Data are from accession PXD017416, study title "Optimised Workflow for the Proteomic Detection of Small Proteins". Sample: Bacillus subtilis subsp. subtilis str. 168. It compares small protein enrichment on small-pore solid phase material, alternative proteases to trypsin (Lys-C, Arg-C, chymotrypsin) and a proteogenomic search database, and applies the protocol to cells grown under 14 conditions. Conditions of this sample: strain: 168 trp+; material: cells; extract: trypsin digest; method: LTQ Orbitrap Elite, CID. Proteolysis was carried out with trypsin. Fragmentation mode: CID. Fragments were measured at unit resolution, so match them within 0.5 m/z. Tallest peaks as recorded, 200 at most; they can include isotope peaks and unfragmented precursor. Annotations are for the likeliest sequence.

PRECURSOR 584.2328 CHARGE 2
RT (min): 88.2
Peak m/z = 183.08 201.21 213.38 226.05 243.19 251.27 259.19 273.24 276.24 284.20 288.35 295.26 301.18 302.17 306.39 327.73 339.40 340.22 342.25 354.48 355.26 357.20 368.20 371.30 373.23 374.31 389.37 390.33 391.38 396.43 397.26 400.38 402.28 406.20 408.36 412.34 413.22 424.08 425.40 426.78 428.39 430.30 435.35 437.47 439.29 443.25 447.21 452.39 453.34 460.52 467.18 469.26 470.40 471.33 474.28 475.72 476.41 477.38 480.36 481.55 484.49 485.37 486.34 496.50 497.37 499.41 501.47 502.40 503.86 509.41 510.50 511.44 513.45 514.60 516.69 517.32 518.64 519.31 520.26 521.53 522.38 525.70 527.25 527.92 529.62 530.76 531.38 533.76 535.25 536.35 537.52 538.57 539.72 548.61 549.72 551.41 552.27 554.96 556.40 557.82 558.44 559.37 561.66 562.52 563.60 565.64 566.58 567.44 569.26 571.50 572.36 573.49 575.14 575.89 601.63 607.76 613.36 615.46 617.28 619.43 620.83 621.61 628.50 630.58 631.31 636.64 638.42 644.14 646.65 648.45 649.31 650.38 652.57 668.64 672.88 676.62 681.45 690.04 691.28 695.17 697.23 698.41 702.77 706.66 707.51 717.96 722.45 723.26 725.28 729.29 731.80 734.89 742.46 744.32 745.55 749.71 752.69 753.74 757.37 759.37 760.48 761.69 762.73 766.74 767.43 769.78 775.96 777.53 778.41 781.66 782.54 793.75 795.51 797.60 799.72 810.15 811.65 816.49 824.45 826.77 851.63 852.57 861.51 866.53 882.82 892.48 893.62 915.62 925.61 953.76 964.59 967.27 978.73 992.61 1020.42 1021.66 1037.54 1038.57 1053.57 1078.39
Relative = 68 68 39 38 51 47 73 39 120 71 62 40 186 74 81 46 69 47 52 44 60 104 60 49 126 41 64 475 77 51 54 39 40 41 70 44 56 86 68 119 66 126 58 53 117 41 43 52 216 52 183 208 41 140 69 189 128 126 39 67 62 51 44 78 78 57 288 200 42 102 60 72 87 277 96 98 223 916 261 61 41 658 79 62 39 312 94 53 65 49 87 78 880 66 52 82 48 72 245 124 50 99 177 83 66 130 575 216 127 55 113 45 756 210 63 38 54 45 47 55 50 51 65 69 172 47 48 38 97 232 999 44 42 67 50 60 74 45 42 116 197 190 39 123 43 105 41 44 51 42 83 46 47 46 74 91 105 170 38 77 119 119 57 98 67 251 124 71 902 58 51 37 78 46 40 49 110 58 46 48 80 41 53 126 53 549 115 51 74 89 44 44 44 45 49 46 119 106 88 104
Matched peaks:
276.24: y_2 +WA
390.33: y_3 +N
519.31: y_4 +E
648.45: y_5 +E
1038.57: y_8 +DQF
373.23: b_3 +EDQ
649.31: b_5 +FE
778.41: b_6 +E
892.48: b_7 +N
355.26: b_3-H2O
760.48: b_6-H2O
631.31: b_5-H2O or y_5-NH3
575.14: precursor-H2O++
374.31: b_3 iso1
391.38: y_3 iso1
650.38: b_5 iso1
893.62: b_7 iso1
Best candidate: EDQFEENWA [secure, 99%]
Chemical formula: C51H66N12O20 | Monoisotopic mass: 1166.4516 Da | Share of listed intensity explained: 25% | Cleavages seen: 6 of 8 | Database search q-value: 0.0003 | Neutral mass: 1166.451 Da